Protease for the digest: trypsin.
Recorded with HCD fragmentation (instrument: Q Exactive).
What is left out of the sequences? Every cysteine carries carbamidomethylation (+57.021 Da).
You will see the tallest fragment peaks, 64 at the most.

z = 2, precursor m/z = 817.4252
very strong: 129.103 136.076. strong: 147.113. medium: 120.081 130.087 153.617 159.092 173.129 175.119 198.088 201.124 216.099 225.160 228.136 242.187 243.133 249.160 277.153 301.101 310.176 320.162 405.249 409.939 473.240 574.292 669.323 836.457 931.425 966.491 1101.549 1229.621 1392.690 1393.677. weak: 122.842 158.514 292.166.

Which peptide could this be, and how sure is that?
LKYQGLDLETYYK 99%

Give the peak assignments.
- y1-H2O, 129.103
- imm. Y, 136.076
- y1, 147.113
- y2, 310.176
- y9, 1101.549
- b3, 405.249
- y10, 1229.621
- y1-NH3, 130.087
- y11, 1392.690
- b2, 242.187
- y3, 473.240
- b2-NH3, 225.160
- y4, 574.292
- internal LE, 243.133
- y2-H2O, 292.166

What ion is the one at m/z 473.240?
Ion: y3. m/z: 473.240. Corresponds to the last 3 residues (YYK), charge 1+.